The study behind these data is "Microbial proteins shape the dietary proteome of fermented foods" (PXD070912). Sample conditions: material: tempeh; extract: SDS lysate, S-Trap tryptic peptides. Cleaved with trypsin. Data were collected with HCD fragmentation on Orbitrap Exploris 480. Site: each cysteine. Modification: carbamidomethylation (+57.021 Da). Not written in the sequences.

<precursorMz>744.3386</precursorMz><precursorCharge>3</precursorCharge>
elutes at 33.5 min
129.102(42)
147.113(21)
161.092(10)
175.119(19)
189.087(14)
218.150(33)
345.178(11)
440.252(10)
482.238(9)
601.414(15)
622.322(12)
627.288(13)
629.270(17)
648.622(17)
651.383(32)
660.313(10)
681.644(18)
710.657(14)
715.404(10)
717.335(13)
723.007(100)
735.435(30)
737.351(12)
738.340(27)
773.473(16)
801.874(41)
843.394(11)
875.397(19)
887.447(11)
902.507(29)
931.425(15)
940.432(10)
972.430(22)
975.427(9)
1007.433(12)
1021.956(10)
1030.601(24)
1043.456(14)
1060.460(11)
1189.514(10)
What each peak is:
| m/z | ion |
|---|---|
| 147.113 | y1 +K |
| 218.150 | y2 +A |
| 622.322 | y5 +FQE |
| 737.351 | y6 +D |
| 931.425 | y8 +GH |
| 1060.460 | y9 +E |
| 1189.514 | y10 +E |
| 801.874 | y14^2 |
| 875.397 | y15^2 +M[+15.9949] |
| 972.430 | y17^2 +GH |
| 648.622 | y17^3 |
| 1021.956 | y18^2 +V |
| 681.644 | y18^3 |
| 710.657 | y19^3 +S |
| 189.087 | b2 +TS |
| 345.178 | b4 +VG |
| 482.238 | b5 +H |
| 629.270 | b6 +M[+15.9949] |
| 1007.433 | b18^2 |
| 129.102 | y1-18 |
| 843.394 | y15-64^2 |
| 940.432 | y17-64^2 |
| 161.092 | a2 |
| 723.007 | prec-64^3 |
| 738.340 | prec-18^3 |
Match: TSVGHM[+15.9949]PSTKEEGHDFQEAK
How sure: secure, 99%
Modifications: oxidation on M6
Monoisotopic mass: 2229.9961 Da
Mass error: -0.9 ppm
Intensity explained: 67%
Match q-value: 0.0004
Observed mass: 2229.994 Da
Termini: one end was not made by the enzyme
Order taken from the database: P7-K10, G13-H14, F16-E18